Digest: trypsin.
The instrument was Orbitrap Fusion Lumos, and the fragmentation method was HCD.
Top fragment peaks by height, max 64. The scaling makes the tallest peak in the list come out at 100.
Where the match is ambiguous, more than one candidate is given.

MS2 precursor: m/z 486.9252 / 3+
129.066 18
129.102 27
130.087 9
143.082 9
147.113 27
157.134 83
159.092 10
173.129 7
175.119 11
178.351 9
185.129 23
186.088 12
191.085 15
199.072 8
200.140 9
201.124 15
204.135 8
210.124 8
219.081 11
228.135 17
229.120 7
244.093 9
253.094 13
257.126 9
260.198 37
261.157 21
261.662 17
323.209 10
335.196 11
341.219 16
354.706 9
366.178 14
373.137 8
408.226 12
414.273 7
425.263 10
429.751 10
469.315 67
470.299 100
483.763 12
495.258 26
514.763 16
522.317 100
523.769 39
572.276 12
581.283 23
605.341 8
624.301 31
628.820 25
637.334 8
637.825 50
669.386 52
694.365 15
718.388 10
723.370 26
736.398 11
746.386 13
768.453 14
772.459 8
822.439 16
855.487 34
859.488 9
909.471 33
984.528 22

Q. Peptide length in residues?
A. Length: 14 residues.

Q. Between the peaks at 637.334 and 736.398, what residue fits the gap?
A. Delta = 99.064; match: valine (V) (residue mass 99.068).

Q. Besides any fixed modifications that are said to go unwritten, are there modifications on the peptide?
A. No, none to report.

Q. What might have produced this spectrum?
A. ALIDHSVVESFGGK
Assignment confidence: almost certain, 99%

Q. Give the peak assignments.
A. 147.113 = y1 | 204.135 = y2 | 261.157 = y3 | 408.226 = y4 | 495.258 = y5 | 624.301 = y6 | 723.370 = y7 | 822.439 = y8 | 909.471 = y9 | 523.769 = y10 2+ | 581.283 = y11 2+ | 637.825 = y12 2+ | 694.365 = y13 2+ | 185.129 = b2 | 637.334 = b6 | 736.398 = b7 | 129.102 = y1-H2O | 130.087 = y1-NH3 | 514.763 = y10-H2O 2+ | 572.276 = y11-H2O 2+ | 628.820 = y12-H2O 2+ | 718.388 = b7-H2O | 157.134 = a2 | 366.178 = internal-IDH
Probably co-isolated: AGQSMESVFPHLR, charge 3, m/z 486.91; its peaks: 129.066 = b2 | 175.119 = y1 | 257.126 = b3 | 425.263 = y3 | 522.317 = y4 | 669.386 = y5 | 768.453 = y6 | 855.487 = y7 | 984.528 = y8